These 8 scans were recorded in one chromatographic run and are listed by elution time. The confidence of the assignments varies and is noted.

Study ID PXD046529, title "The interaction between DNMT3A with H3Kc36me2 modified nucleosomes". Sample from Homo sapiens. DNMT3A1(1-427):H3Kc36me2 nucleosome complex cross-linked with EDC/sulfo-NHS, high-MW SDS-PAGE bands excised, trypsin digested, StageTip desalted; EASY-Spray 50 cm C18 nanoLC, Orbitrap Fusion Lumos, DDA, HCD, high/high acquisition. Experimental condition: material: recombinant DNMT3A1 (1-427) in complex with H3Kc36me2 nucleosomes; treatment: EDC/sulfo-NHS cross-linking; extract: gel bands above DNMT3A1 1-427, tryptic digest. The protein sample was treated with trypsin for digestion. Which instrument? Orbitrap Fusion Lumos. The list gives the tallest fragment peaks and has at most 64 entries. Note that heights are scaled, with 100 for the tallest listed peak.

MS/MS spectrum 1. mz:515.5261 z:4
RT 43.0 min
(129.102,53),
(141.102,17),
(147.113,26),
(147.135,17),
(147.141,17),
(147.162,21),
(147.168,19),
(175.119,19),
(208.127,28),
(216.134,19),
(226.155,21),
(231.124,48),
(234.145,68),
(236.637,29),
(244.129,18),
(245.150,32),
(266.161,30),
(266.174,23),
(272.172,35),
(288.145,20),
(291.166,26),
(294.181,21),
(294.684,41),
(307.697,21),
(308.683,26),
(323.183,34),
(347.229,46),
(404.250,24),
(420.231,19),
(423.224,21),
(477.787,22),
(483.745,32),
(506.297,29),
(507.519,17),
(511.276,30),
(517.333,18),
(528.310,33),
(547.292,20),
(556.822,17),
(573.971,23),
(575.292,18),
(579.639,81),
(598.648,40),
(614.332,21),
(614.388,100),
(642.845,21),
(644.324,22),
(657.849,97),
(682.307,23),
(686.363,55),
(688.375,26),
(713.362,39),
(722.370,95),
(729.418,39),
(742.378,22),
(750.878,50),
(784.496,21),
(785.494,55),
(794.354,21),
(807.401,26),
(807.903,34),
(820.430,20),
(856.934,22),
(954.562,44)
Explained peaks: 147.113 = y1, 234.145 = y2, 347.229 = y3, 517.333 = y5, 614.388 = y6, 307.697 = y6++, 729.418 = y7, 954.562 = y9, 477.787 = y9++, 528.310 = y10++, 614.332 = y12++, 657.849 = y13++, 722.370 = y14++, 820.430 = y16++, 547.292 = y16+++, 579.639 = y17+++, 323.183 = b2, 420.231 = b3, 308.683 = b5++, 807.401 = b15++, 856.934 = b16++, 129.102 = y1-H2O, 216.134 = y2-H2O, 713.362 = y14-H2O++, 226.155 = int. PK, 244.129 = int. KD, 294.181 = int. PPV, 423.224 = int. PPVE, 807.903 = b15++ 13C
What it could be:
1. KH[+57.0215]PPVESGDTPKDPAVISK 20%
2. K[+57.0215]HPPVESGDTPKDPAVISK 20%
3. KHPPVESGD[+57.0215]TPKDPAVISK 15%
4. [+57.0215]-KHPPVESGDTPKDPAVISK 10%
The peaks do not settle the modification site.
Measured neutral mass: 2058.075 Da

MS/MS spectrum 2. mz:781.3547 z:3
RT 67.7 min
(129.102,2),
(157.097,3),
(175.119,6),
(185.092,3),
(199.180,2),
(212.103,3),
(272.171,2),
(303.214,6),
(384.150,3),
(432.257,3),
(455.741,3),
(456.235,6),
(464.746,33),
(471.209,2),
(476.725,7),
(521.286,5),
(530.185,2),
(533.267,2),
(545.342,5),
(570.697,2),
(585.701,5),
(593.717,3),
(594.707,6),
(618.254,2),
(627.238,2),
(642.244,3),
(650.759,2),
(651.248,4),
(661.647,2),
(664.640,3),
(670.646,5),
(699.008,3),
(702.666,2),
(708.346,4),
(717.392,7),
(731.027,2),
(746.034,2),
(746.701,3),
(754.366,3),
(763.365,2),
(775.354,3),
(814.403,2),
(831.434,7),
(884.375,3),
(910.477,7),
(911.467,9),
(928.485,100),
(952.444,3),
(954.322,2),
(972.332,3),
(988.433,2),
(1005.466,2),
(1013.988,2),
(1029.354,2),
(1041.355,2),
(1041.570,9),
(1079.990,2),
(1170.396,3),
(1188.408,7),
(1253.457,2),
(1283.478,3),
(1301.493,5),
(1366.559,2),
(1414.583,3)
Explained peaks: 175.119 = y1, 303.214 = y2, 432.257 = y3, 545.342 = y4, 717.392 = y6, 831.434 = y7, 928.485 = y8, 464.746 = y8++, 1041.570 = y9, 521.286 = y9++, 185.092 = b2, 618.254 = b6, 972.332 = b10, 1188.408 = b12, 1301.493 = b13, 1414.583 = b14, 814.403 = y7-NH3, 910.477 = y8-H2O, 911.467 = y8-NH3, 455.741 = y8-H2O++, 456.235 = y8-NH3++, 954.322 = b10-H2O, 1041.355 = b11-H2O, 1170.396 = b12-H2O, 1283.478 = b13-H2O, 157.097 = a2, 775.354 = prec-H2O+++, 212.103 = int. PN, 384.150 = int. PNGD
What it could be:
1. SPSM[+15.9949]AQDSGASELLPNGDLEKR + an aluminium ion in place of three protons (+23.958 Da) (site open) 90%
Measured neutral mass: 2341.042 Da

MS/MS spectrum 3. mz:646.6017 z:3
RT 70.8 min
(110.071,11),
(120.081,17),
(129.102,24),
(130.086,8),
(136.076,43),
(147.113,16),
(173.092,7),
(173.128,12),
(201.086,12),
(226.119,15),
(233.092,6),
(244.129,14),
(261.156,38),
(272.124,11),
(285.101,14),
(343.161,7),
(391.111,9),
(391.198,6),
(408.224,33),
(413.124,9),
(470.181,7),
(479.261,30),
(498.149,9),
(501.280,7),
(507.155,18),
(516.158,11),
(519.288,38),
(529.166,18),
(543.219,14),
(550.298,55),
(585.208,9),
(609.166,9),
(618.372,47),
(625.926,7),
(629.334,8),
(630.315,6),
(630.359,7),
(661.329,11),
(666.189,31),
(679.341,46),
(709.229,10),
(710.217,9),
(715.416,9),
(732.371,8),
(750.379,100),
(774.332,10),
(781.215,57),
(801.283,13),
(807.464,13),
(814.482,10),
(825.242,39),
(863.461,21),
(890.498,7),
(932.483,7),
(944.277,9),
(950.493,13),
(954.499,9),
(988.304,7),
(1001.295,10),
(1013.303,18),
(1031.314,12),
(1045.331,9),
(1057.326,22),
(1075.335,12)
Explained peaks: 147.113 = y1, 261.156 = y2, 408.224 = y3, 479.261 = y4, 550.298 = y5, 679.341 = y6, 750.379 = y7, 863.461 = y8, 950.493 = y9, 285.101 = b2, 470.181 = b4, 609.166 = b5, 710.217 = b6, 825.242 = b7, 413.124 = b7++, 988.304 = b8, 1075.335 = b9, 129.102 = y1-H2O, 130.086 = y1-NH3, 244.129 = y2-NH3, 391.198 = y3-NH3, 661.329 = y6-H2O, 732.371 = y7-H2O, 932.483 = y9-H2O, 1057.326 = b9-H2O, 529.166 = b9-H2O++, 173.092 = int. AE-CO, 201.086 = int. AE, 272.124 = int. AEA, 343.161 = int. AEAA, 110.071 = H immonium, 120.081 = F immonium, 136.076 = Y immonium
What it could be:
1. HM[+15.9949]NADTDYSIAEAAFNK, carrying an aluminium ion in place of three protons (+23.958 Da) at an undetermined site 90%
Measured neutral mass: 1936.783 Da

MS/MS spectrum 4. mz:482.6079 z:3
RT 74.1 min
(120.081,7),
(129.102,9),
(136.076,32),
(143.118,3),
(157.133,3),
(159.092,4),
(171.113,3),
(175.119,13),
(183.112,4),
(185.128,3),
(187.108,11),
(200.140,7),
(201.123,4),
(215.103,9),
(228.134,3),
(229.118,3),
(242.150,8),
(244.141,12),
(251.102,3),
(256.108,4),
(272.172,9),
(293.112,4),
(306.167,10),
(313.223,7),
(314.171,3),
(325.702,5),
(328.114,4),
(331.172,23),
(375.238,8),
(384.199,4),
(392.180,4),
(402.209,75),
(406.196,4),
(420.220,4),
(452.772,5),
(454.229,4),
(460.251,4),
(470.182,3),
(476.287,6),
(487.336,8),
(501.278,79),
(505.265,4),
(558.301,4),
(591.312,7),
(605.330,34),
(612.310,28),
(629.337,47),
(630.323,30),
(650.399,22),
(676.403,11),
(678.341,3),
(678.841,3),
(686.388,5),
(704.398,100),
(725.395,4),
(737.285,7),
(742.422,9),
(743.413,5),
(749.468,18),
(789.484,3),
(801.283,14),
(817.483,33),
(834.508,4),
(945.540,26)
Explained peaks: 175.119 = y1, 244.141 = y2, 331.172 = y3, 402.209 = y4, 501.278 = y5, 629.337 = y6, 742.422 = y7, 200.140 = b2, 313.223 = b3, 476.287 = b4, 605.330 = b5, 704.398 = b6, 817.483 = b7, 945.540 = b8, 384.199 = y4-H2O, 612.310 = y6-NH3, 306.167 = y6-H2O++, 725.395 = y7-NH3, 558.301 = y10-H2O++, 183.112 = b2-NH3, 686.388 = b6-H2O, 676.403 = a6, 789.484 = a7, 143.118 = int. VA-CO, 157.133 = int. AI-CO, 171.113 = int. VA, 185.128 = int. AI, 201.123 = int. EV-CO, 228.134 = int. QV, 229.118 = int. EV, 242.150 = int. LQ, 293.112 = int. YE, 392.180 = int. YEV, 406.196 = int. IYE, 505.265 = int. IYEV, 136.076 = Y immonium
What it could be:
1. KAIYEVLQVASS[-18.0106]R 80%
2. KAIYEVLQVAS[-18.0106]SR 5%
The peaks do not settle the modification site.
Measured neutral mass: 1444.802 Da

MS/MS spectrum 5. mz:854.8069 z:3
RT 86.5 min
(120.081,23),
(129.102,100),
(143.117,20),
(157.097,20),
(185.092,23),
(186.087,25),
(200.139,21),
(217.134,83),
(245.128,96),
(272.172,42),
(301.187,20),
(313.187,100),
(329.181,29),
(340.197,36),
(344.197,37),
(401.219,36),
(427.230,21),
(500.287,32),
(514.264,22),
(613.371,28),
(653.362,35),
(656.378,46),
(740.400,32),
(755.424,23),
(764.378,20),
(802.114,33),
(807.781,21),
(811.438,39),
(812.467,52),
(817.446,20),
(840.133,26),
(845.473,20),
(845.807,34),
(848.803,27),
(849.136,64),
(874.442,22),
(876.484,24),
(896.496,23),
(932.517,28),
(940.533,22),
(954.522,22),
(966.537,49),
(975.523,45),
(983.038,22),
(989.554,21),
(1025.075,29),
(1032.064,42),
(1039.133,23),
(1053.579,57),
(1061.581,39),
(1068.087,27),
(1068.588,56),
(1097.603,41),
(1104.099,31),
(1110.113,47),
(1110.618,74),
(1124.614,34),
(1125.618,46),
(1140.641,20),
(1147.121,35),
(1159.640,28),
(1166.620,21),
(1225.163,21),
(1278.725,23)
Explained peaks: no ion series assigned
What it could be: unknown
Measured neutral mass: 2561.399 Da

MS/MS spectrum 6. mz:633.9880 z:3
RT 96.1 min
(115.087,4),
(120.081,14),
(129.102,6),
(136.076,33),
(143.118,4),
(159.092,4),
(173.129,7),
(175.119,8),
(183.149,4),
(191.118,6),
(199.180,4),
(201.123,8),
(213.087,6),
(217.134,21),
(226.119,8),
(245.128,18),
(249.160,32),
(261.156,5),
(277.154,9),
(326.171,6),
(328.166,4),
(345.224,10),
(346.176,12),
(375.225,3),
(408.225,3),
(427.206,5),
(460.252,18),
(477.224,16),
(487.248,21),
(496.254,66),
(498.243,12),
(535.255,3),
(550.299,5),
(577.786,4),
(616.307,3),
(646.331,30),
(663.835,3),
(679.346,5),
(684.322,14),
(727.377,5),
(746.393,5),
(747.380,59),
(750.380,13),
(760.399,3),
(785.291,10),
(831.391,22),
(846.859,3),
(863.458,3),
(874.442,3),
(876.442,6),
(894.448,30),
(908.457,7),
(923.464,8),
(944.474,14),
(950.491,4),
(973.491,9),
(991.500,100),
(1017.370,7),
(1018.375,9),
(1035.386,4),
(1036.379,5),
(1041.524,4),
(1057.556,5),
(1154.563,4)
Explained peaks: 175.119 = y1, 345.224 = y3, 460.252 = y4, 646.331 = y5, 747.380 = y6, 894.448 = y7, 991.500 = y8, 496.254 = y8++, 1154.563 = y9, 577.786 = y9++, 908.457 = b7, 876.442 = y7-H2O, 973.491 = y8-H2O, 487.248 = y8-H2O++, 727.377 = b6-H2O, 217.134 = int. PF-CO, 245.128 = int. PF, 249.160 = int. LY-CO, 277.154 = int. LY, 328.166 = int. PFT-H2O, 346.176 = int. PFT, 120.081 = F immonium, 136.076 = Y immonium, 159.092 = W immonium
What it could be:
1. [+42.0106]-AFQDKLYPFTWDAVR isolated at M+1 55%
2. AFQDK[+42.0106]LYPFTWDAVR isolated at M+1 40%
The peaks do not settle the modification site.
Measured neutral mass: 1898.942 Da (M+1 peak)

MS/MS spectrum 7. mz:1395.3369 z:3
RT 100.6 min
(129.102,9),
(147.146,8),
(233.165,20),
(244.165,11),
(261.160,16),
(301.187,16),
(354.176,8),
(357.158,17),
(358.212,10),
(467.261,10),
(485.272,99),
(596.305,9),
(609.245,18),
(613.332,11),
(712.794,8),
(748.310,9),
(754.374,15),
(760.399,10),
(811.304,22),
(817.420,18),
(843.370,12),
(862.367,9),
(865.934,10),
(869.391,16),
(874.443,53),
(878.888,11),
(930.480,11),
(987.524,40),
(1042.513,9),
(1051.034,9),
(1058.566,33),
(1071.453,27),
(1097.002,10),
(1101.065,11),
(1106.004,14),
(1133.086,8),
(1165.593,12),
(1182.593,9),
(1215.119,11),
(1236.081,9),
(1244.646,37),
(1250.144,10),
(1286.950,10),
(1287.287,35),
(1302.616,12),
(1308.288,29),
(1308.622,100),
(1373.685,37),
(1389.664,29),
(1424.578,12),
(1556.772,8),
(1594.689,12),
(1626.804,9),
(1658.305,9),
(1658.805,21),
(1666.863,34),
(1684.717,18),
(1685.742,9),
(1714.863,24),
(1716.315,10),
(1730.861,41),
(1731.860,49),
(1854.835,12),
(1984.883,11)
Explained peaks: no ion series assigned
What it could be: no peptide assigned
Measured neutral mass: 4182.989 Da

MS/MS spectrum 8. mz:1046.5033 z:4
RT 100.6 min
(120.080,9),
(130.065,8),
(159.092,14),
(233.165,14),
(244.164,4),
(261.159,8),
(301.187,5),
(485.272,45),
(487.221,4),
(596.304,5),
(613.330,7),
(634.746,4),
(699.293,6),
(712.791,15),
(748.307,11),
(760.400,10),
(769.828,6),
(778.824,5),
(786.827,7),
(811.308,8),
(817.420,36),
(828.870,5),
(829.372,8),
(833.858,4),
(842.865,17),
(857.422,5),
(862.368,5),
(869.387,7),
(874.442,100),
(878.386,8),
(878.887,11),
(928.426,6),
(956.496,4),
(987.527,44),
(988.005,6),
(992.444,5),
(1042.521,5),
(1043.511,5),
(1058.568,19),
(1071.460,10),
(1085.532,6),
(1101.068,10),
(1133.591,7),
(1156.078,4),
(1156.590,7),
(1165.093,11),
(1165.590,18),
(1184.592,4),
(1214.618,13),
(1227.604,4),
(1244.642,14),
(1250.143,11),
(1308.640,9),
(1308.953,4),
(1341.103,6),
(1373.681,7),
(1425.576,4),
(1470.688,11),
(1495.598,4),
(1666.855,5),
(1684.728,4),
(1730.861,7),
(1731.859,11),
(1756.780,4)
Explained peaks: 244.164 = y2, 301.187 = y3, 485.272 = y5, 613.330 = y6, 760.400 = y7, 817.420 = y8, 874.442 = y9, 987.527 = y10, 1058.568 = y11, 1244.642 = y12, 1373.681 = y13, 1730.861 = y16, 1165.093 = y21++, 1214.618 = y22++, 1250.143 = y23++, 261.159 = b2, 869.387 = b7, 1071.460 = b9, 778.824 = b14++, 1684.728 = b15, 842.865 = b15++, 878.386 = b16++, 992.444 = b18++, 596.304 = y6-NH3, 857.422 = y9-NH3, 1227.604 = y12-NH3, 1666.855 = y16-CH4SO, 1042.521 = y19-NH3++, 1156.078 = y21-H2O++, 1156.590 = y21-NH3++, 833.858 = b15-H2O++, 233.165 = a2, 487.221 = int. PM[+15.9949]IE, 120.080 = F immonium, 159.092 = W immonium, 878.887 = b16++ 13C, 1165.590 = y21++ 13C, 1731.859 = y16 13C
What it could be:
1. LFPVC[+57.0215]HDSDE[-18.0106]SDTAKAVEVQNKPM[+15.9949]IEWALGGFQPSGPK 25%
2. LFPVC[+57.0215]HDSDESD[-18.0106]TAKAVEVQNKPM[+15.9949]IEWALGGFQPSGPK 20%
3. LFPVC[+57.0215]HDSDES[-18.0106]DTAKAVEVQNKPM[+15.9949]IEWALGGFQPSGPK 20%
4. LFPVC[+57.0215]HDSDESDT[-18.0106]AKAVEVQNKPM[+15.9949]IEWALGGFQPSGPK 15%
The peaks do not settle the modification site.
Measured neutral mass: 4181.984 Da